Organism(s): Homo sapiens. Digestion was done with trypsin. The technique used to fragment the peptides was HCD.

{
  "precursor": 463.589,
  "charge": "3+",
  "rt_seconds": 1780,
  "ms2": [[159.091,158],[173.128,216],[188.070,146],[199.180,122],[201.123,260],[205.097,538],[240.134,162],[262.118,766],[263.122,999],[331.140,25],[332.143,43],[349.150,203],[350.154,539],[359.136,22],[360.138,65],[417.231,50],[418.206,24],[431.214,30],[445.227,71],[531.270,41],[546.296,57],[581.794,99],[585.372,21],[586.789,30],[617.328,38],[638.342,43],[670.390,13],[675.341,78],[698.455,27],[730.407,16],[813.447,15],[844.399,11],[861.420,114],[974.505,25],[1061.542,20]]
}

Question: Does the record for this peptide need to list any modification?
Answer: No, nothing to report.

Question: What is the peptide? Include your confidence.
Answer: LLTSLWEKQDR, 0.99

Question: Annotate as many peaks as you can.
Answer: y3 at 418.206 | y4 at 546.296 | y5 at 675.341 | y6 at 861.420 | y6(2+) at 431.214 | y7 at 974.505 | y8 at 1061.542 | y8(2+) at 531.270 | y9(2+) at 581.794 | y10(2+) at 638.342 | y6-17 at 844.399 | a2 at 199.180 | Imm-W at 159.091

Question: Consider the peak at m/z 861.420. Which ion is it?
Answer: The ion y6 accounts for m/z 861.420: the last 6 residues (WEKQDR), charge 1+.

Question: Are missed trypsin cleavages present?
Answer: The sequence shows 1: after K8.